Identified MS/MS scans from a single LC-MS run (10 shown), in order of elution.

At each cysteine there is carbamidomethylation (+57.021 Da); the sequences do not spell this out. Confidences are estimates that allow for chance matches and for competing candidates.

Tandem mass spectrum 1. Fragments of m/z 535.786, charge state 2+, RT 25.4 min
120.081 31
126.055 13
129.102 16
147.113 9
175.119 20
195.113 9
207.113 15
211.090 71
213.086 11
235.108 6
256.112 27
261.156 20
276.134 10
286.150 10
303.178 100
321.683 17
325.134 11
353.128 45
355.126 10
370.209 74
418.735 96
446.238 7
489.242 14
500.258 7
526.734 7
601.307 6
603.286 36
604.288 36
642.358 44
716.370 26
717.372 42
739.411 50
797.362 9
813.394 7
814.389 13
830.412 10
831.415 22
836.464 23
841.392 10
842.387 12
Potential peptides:
  FSPPPVGGQGK (very strong)
PTMs: none
Molecular formula: C49H75N13O14
Explained intensity: 39%
Cleavages seen: 5 of 10
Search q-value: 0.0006
Organism: Homo sapiens
Neutral mass: 1069.557 Da
Fragment assignments:
- 120.08: imm F
- 129.10: y1-18
- 147.11: y1
- 207.11: a2
- 235.11: b2
- 321.68: y7(2+)
- 370.21: y8(2+)
- 418.74: y9(2+)
- 446.24: y5
- 642.36: y7
- 739.41: y8
- 836.46: y9

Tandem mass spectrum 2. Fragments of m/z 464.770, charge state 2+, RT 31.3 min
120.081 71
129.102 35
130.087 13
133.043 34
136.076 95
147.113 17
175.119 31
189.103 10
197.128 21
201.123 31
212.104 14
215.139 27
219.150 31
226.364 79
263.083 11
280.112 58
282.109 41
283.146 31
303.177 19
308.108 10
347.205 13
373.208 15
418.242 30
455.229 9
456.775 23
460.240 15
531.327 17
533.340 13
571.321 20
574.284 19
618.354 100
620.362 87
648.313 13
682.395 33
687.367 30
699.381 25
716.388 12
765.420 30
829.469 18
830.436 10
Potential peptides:
  VFYLKMK (strong)
PTMs: none
Molecular formula: C46H73N9O9S
Explained intensity: 26%
Cleavages seen: 3 of 6
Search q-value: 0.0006
Neutral mass: 927.525 Da
Fragment assignments:
- 120.08: imm F
- 129.10: y1-18
- 130.09: y1-17
- 136.08: imm Y
- 147.11: y1
- 219.15: a2
- 682.40: y5
- 829.47: y6
Probably co-isolated: CFSLAATR (2+, m/z 463.23): y1 175.12, b2 308.11, y3 347.21, y4 418.24, y5 531.33, y6 618.35

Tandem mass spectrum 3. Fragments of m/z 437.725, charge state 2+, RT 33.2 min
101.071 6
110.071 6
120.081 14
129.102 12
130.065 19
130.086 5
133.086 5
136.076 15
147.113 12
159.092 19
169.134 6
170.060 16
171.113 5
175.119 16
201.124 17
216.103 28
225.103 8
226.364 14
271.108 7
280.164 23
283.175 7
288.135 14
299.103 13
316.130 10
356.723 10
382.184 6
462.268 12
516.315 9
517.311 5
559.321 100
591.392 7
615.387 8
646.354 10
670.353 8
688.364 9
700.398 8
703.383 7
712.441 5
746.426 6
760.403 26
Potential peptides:
  WEPSLSR (strong)
PTMs: none
Molecular formula: C39H59N11O12
Explained intensity: 39%
Cleavages seen: 4 of 6
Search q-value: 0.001
Organism: Homo sapiens
Neutral mass: 873.435 Da
Fragment assignments:
- 159.09: imm W
- 175.12: y1
- 280.16: y5(2+)
- 288.14: a2
- 316.13: b2
- 462.27: y4
- 559.32: y5
- 670.35: y6-18
- 688.36: y6

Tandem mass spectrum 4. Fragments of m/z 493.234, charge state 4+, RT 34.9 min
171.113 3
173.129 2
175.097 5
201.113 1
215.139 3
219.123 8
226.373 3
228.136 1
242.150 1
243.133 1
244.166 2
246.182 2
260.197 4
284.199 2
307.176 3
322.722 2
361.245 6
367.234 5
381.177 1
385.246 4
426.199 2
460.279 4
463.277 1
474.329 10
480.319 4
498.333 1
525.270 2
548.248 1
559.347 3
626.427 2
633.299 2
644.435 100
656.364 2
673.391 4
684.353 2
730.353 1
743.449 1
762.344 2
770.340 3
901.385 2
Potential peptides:
  LEDFRVDPPMGEEGNHK (strong)
PTMs: none
Molecular formula: C84H128N24O29S
Explained intensity: 5%
Cleavages seen: 4 of 16
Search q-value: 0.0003
Organism: Homo sapiens
Neutral mass: 1968.907 Da
Fragment assignments:
- 215.14: a2
- 243.13: b2
- 548.25: y10(2+)
- 770.34: y7
- 901.39: y8

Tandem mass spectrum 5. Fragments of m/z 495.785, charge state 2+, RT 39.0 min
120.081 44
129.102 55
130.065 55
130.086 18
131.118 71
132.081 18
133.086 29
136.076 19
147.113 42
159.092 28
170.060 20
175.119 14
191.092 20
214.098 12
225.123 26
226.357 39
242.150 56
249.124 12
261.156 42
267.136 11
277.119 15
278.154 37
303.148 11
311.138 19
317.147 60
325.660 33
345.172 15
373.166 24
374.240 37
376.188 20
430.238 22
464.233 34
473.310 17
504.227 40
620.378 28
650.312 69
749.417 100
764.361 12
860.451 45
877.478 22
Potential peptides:
  LQEFVLNK (very strong)
PTMs: none
Molecular formula: C46H75N11O13
Explained intensity: 44%
Cleavages seen: 7 of 7
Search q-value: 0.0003
Organism: Homo sapiens
Neutral mass: 989.555 Da
Fragment assignments:
- 120.08: imm F
- 129.10: y1-18
- 130.09: y1-17
- 147.11: y1
- 225.12: b2-17
- 242.15: b2
- 261.16: y2
- 374.24: y3
- 376.19: internal EFV
- 430.24: y7-18(2+)
- 473.31: y4
- 620.38: y5
- 749.42: y6
- 860.45: y7-17
- 877.48: y7

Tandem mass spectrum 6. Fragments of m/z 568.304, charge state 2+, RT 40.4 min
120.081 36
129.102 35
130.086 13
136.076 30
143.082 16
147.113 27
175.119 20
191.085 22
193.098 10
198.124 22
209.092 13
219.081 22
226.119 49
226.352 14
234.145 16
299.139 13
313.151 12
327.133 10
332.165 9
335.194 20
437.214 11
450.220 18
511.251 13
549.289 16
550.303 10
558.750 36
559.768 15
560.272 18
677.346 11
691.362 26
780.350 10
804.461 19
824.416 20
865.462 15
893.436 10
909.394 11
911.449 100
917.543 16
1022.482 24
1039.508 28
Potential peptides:
  SMLLSSEQLK (strong)
PTMs: none
Molecular formula: C48H86N12O17S
Explained intensity: 23%
Cleavages seen: 4 of 9
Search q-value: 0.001
Organism: Homo sapiens
Neutral mass: 1134.593 Da
Fragment assignments:
- 129.10: y1-18
- 130.09: y1-17
- 147.11: y1
- 191.09: a2
- 219.08: b2
- 332.17: b3
- 691.36: y6
- 804.46: y7
- 917.54: y8
Probably co-isolated: QPEDDLFDR (2+, m/z 567.76): y1 175.12, b2 226.12, y3 437.21, y4 550.30, y6 780.35, y7 909.39

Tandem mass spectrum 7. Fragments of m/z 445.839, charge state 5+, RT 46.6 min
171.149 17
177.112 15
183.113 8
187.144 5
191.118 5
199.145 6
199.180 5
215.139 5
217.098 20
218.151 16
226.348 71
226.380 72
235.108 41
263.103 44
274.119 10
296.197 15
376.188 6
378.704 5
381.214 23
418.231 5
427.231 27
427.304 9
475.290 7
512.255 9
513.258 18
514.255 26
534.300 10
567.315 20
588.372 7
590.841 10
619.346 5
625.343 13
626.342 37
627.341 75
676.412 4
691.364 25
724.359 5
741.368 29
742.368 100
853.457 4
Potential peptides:
  GNMGVSSGLELLTLPHGHHLR (strong)
PTMs: none
Molecular formula: C96H157N31O28S
Explained intensity: 7%
Cleavages seen: 5 of 20
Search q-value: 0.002
Organism: Homo sapiens
Neutral mass: 2224.159 Da
Fragment assignments:
- 378.70: y6(2+)
- 427.23: y7(2+)
- 534.30: y9(2+)
- 590.84: y10(2+)
- 619.35: y5
- 853.46: y7

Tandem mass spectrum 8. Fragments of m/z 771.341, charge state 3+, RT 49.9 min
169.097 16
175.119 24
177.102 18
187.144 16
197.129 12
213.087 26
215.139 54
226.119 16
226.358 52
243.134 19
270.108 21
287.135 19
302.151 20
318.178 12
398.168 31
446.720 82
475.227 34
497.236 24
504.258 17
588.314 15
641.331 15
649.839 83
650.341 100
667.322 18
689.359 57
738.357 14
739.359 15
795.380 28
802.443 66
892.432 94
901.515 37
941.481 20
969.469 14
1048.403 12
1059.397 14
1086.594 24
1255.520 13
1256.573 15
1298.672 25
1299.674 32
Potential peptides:
  GFPAPSQSSTSDEEPGAYWNGK (strong)
PTMs: none
Molecular formula: C101H142N26O37
Explained intensity: 26%
Cleavages seen: 7 of 21
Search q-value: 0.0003
Organism: Homo sapiens
Neutral mass: 2311.001 Da
Fragment assignments:
- 177.10: a2
- 226.12: internal PGA
- 302.15: b3
- 318.18: y3
- 446.72: y8(2+)
- 504.26: y4
- 667.32: y5
- 738.36: y6
- 795.38: y7
- 892.43: y8

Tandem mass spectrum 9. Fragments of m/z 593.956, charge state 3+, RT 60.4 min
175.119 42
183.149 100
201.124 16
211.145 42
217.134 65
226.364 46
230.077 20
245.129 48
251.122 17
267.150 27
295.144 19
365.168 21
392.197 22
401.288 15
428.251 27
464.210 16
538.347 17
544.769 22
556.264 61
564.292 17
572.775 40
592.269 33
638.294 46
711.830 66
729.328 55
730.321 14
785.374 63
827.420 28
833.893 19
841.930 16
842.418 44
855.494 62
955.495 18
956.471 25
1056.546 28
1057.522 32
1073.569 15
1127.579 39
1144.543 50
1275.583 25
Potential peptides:
  IPFFMSTECEHLIR (very strong)
PTMs: only the fixed ones
Molecular formula: C80H122N20O22S2
Explained intensity: 55%
Cleavages seen: 10 of 13
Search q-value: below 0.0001
Organism: Homo sapiens
Neutral mass: 1778.846 Da
Fragment assignments:
- 175.12: y1
- 183.15: a2
- 211.15: b2
- 217.13: internal PF-28
- 245.13: internal PF
- 267.15: internal FF-28
- 295.14: internal FF
- 392.20: internal PFF
- 401.29: y3
- 538.35: y4
- 556.26: y13(3+)
- 572.78: y9(2+)
- 638.29: y10(2+)
- 711.83: y11(2+)
- 827.42: y6
- 833.89: y13(2+)
- 956.47: y7
- 1144.54: y9
- 1275.58: y10

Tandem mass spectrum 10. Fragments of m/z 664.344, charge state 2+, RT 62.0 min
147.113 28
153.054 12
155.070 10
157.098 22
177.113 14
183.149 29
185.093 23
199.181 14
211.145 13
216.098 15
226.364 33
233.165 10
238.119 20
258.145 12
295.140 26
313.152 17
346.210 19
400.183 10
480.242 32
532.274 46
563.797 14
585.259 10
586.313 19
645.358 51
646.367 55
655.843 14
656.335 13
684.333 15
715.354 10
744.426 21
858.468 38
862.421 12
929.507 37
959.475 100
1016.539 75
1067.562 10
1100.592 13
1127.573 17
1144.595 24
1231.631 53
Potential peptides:
  ASPLPFEPWQR (strong)
PTMs: none
Molecular formula: C63H90N16O16
Explained intensity: 19%
Cleavages seen: 4 of 10
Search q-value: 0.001
Organism: Homo sapiens
Neutral mass: 1326.673 Da
Fragment assignments:
- 238.12: b3-18
- 480.24: y7(2+)
- 586.31: y4
- 715.35: y5
- 862.42: y6
- 959.48: y7

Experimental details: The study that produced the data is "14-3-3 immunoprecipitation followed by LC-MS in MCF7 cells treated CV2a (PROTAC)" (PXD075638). The sample originates from Homo sapiens. Proteolysis: trypsin. MS2 spectra: HCD, acquired on Orbitrap Exploris 480.